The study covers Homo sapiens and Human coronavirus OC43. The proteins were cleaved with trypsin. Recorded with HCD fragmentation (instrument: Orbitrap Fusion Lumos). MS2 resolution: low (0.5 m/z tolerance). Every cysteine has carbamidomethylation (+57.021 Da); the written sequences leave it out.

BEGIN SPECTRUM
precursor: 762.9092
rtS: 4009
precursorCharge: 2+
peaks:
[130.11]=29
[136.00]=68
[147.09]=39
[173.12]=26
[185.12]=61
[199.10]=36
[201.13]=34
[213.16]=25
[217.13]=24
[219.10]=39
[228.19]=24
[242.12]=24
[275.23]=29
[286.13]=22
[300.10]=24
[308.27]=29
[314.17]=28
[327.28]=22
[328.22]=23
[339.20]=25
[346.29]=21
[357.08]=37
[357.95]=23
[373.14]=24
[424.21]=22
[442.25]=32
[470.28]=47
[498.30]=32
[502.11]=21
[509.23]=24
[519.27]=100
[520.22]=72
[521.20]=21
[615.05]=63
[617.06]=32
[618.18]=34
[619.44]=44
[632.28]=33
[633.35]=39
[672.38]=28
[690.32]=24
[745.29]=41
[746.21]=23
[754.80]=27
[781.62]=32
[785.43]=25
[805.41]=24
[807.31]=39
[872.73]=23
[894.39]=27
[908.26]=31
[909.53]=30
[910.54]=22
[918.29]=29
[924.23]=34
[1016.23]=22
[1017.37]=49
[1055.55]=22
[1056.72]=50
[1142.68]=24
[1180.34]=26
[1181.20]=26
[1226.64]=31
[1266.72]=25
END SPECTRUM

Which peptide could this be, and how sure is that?
- DPSGLFYILPFQK (0.99)

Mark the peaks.
130.11 y(1)-NH3; 136.00 imm. Y; 147.09 y(1); 185.12 a(2); 213.16 b(2); 275.23 y(2); 300.10 b(3); 339.20 b(4)-H2O; 357.08 b(4); 373.14 y(6)(2+); 470.28 b(5); 502.11 y(4)-NH3; 519.27 y(4); 632.28 y(5); 745.29 y(6); 746.21 y(6) iso1; 1055.55 y(8)

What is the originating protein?
Actin-related protein 6 (ACTR6, Q9GZN1, Homo sapiens), residues 50 to 62.

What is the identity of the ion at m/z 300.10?
Assignment for m/z 300.10: b(3), i.e. the first 3 residues (DPS), charge 1+.

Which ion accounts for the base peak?
The peak at m/z 519.27 comes from y(4), that is, the last 4 residues (PFQK), charge 1+.